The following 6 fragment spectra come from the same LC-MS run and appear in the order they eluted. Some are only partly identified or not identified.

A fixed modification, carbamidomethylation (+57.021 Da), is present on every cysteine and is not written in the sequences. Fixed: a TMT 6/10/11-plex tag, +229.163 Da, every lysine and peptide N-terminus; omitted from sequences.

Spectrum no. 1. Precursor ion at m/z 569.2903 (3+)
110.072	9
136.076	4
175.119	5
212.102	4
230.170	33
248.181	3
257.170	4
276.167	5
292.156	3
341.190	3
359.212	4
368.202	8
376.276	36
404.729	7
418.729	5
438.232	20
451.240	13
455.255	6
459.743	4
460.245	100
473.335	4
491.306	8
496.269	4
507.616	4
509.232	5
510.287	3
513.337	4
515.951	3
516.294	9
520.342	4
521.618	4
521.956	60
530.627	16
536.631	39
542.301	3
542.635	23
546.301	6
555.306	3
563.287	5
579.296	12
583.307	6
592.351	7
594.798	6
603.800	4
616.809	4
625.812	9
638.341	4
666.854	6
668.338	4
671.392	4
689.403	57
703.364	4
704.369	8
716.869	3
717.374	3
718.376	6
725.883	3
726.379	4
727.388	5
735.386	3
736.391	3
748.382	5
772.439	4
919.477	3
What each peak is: 376.276 = y(1) +K, 491.306 = y(2) +D, 592.351 = y(3) +T, 689.403 = y(4) +P, 579.296 = b(3) +FSD, 735.386 = b(4) +R, 368.202 = b(4)++, 418.729 = b(5)++ +T, 509.232 = b(6)++ +T[+79.9663], 671.392 = y(4)-H2O, 772.439 = y(5)-H3PO4, 717.374 = b(4)-H2O, 718.376 = b(4)-NH3, 919.477 = b(6)-H3PO4, 460.245 = b(6)-H3PO4++, 616.809 = b(9)-H3PO4++, 536.631 = p-H3PO4+++, 563.287 = p-H2O+++, 230.170 = tag ion
First choice: FSDRTT[+79.9663]PTDK
Probability correct: 95%
Bond coverage: 7 of 9 | Protein: Sterol carrier protein 2 (Scp2, P32020) | Location: 133-142 | Stretches of unproven order: F1-D3

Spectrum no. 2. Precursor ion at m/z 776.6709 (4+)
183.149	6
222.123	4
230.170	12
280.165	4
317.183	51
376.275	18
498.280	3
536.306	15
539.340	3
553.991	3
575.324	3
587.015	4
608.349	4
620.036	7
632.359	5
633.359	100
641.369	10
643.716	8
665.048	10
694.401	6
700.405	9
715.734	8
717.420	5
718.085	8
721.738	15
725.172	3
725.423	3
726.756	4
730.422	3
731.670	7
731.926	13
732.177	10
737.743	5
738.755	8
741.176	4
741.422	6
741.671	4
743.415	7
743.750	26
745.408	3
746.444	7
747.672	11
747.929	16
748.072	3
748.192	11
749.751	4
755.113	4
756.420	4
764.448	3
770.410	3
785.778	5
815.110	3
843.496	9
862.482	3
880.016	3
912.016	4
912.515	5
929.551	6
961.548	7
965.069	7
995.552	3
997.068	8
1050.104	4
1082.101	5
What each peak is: 376.275 = y(1) +K, 536.306 = y(2) +C, 633.359 = y(3) +P, 317.183 = y(3)++, 746.444 = y(4) +L, 843.496 = y(5) +P, 862.482 = b(12)++, 575.324 = b(12)+++, 912.016 = b(13)++ +V, 608.349 = b(13)+++, 961.548 = b(14)++ +V, 641.369 = b(14)+++, 997.068 = b(15)++ +A, 665.048 = b(15)+++, 912.515 = y(6)-H3PO4, 1082.101 = b(17)-H3PO4++, 230.170 = tag ion
First choice: M[+15.9949]ERPGPGIKPGEVVATS[+79.9663]PLPCK
Probability correct: 85%
Bond coverage: 9 of 21 | Protein: Inositol-3-phosphate synthase 1 (Isyna1, Q9JHU9) | Location: 508-529 | Stretches of unproven order: M1-E12, T16-S17

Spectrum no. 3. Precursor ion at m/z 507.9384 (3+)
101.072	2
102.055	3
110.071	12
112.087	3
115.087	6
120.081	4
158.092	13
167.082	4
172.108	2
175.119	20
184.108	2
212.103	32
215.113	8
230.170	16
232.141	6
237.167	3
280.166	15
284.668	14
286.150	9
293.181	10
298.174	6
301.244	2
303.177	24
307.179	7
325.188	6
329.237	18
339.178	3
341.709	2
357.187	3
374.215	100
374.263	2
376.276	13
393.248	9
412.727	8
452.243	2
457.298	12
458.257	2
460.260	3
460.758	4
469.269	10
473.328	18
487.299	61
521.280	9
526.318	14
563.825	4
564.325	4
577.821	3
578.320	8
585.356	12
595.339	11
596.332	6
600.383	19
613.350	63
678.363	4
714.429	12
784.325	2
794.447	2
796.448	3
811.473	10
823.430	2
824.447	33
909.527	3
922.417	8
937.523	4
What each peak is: 175.119 = y(1) +R, 232.141 = y(2) +G, 303.177 = y(3) +A, 374.215 = y(4) +A, 487.299 = y(5) +L, 600.383 = y(6) +L, 714.429 = y(7) +N, 811.473 = y(8) +P, 329.237 = b(1) +V, 457.298 = b(2) +Q, 922.417 = b(6), 158.092 = y(1)-NH3, 215.113 = y(2)-NH3, 286.150 = y(3)-NH3, 357.187 = y(4)-NH3, 794.447 = y(8)-NH3, 526.318 = b(3)-H3PO4, 613.350 = b(4)-H3PO4, 824.447 = b(6)-H3PO4, 937.523 = b(7)-H3PO4, 301.244 = a(1), 184.108 = int PN-CO, 212.103 = int PN, 325.188 = int PNL, 101.072 = imm(Q), 112.087 = imm(R-NH3), 230.170 = tag ion
First choice: VQS[+79.9663]SPNLLAAGR
Probability correct: 65%
Competing matches: VQSS[+79.9663]PNLLAAGR [30%]
The fragments leave the site open.
Protein: Sorbin and SH3 domain-containing protein 2 (Sorbs2, Q3UTJ2) | Location: 25-36

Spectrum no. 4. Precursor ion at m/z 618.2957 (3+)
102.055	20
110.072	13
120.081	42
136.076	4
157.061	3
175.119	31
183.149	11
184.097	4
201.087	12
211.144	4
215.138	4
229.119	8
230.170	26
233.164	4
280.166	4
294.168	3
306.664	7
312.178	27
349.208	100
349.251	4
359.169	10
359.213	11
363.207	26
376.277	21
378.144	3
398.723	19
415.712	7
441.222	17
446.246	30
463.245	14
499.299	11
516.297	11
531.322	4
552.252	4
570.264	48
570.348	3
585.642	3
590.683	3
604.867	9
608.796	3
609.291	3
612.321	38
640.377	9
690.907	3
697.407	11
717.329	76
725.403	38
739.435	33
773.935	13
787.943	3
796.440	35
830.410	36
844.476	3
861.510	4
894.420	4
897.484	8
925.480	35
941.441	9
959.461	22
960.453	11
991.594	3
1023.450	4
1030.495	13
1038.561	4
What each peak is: 175.119 = y(1) +R, 312.178 = y(2) +H, 441.222 = y(3) +E, 570.264 = y(4) +E, 717.329 = y(5) +F, 359.169 = y(5)++, 830.410 = y(6) +L, 415.712 = y(6)++, 959.461 = y(7) +E, 1030.495 = y(8) +A, 359.213 = b(1) +E, 446.246 = b(2) +S, 894.420 = b(6), 294.168 = y(2)-H2O, 552.252 = y(4)-H2O, 941.441 = y(7)-H2O, 612.321 = b(4)-H3PO4, 725.403 = b(5)-H3PO4, 796.440 = b(6)-H3PO4, 925.480 = b(7)-H3PO4, 1038.561 = b(8)-H3PO4, 585.642 = p-H3PO4+++, 201.087 = int AE, 378.144 = int PS[+79.9663]L, 102.055 = imm(E), 110.072 = imm(H), 120.081 = imm(F), 230.170 = tag ion
First choice: ESPS[+79.9663]LAELFEEHR
Probability correct: 98%
Bond coverage: 10 of 12 | Protein: Hbs1-like (S. cerevisiae) (Hbs1l, L7N209) | Location: 356-368 | Stretches of unproven order: P3-L5

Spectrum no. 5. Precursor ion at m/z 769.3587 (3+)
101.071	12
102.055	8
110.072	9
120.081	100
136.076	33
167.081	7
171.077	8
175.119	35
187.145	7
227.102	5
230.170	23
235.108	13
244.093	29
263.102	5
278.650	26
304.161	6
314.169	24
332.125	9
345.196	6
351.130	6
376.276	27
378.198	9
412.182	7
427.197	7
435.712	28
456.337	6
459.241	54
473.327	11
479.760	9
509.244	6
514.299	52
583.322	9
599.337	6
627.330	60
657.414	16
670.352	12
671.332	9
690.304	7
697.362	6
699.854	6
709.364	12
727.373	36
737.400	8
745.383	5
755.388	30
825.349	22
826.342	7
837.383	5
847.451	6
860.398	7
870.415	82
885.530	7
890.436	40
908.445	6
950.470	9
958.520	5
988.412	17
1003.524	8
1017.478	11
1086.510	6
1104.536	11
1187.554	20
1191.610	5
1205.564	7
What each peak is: 175.119 = y(1) +R, 304.161 = y(2) +E, 514.299 = y(4) +PL, 825.349 = y(7) +GSS[+79.9663], 988.412 = y(8) +Y, 345.196 = b(1) +D, 459.241 = b(2) +N, 627.330 = b(4) +PA, 755.388 = b(5) +Q, 870.415 = b(6) +D, 1017.478 = b(7) +F, 1205.564 = b(9) +ST, 583.322 = y(5)-H3PO4, 670.352 = y(6)-H3PO4, 727.373 = y(7)-H3PO4, 890.436 = y(8)-H3PO4, 1003.524 = y(9)-H3PO4, 1191.610 = y(11)-H3PO4, 1086.510 = b(8)-H2O, 1187.554 = b(9)-H2O, 599.337 = a(4), 235.108 = int FS, 244.093 = int QD, 263.102 = int DF, 412.182 = int PAQD, 101.071 = imm(Q), 102.055 = imm(E), 120.081 = imm(F), 136.076 = imm(Y), 230.170 = tag ion
First choice: DNPAQDFSTLYGSS[+79.9663]PLER
Probability correct: 95%
Bond coverage: 12 of 17 | Protein: Mediator of RNA polymerase II transcription subunit 1 (Med1, Q925J9) | Location: 651-668 | Stretches of unproven order: P3-A4, S8-T9, G12-S14, P15-L16

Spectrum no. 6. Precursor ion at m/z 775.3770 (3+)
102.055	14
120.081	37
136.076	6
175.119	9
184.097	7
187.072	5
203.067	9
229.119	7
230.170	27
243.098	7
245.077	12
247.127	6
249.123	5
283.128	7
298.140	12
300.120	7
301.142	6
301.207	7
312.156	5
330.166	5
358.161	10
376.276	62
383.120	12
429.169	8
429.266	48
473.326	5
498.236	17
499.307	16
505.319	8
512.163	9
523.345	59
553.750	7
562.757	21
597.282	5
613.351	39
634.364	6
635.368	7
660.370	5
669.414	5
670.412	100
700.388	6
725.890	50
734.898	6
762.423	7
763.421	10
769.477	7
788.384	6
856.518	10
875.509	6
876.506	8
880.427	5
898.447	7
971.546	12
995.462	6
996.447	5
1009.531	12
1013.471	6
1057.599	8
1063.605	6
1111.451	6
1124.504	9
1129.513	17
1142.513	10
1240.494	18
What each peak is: 376.276 = y(1) +K, 523.345 = y(2) +F, 670.412 = y(3) +F, 769.477 = y(4) +V, 856.518 = y(5) +S, 971.546 = y(6) +D, 301.207 = b(1) +A, 429.266 = b(2) +Q, 613.351 = b(4) +PS, 700.388 = b(5) +S, 1111.451 = b(8) +S[+79.9663]ED, 1240.494 = b(9) +E, 898.447 = b(7)-H3PO4, 1013.471 = b(8)-H3PO4, 1142.513 = b(9)-H3PO4, 203.067 = int DS, 229.119 = int LD, 245.077 = int ED, 358.161 = int DEL, 102.055 = imm(E), 120.081 = imm(F), 230.170 = tag ion
First choice: AQPSSS[+79.9663]EDELDSVFFK
Probability correct: 90%
Competing matches: AQPSS[+79.9663]SEDELDSVFFK [10%]
The fragments leave the site open.
Bond coverage: 12 of 15 | Protein: Rho GTPase-activating protein 21 (Arhgap21, Q6DFV3) | Location: 1422-1437 | Stretches of unproven order: P3-S4, S6-D8

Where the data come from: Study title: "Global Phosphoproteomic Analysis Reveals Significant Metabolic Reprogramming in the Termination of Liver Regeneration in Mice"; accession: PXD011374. Taxon: Mus musculus. Sample conditions: material: liver; extract: phosphopeptides (IMAC enrichment). The protein sample was treated with trypsin for digestion. Spectra from Q Exactive Plus, fragmentation method HCD.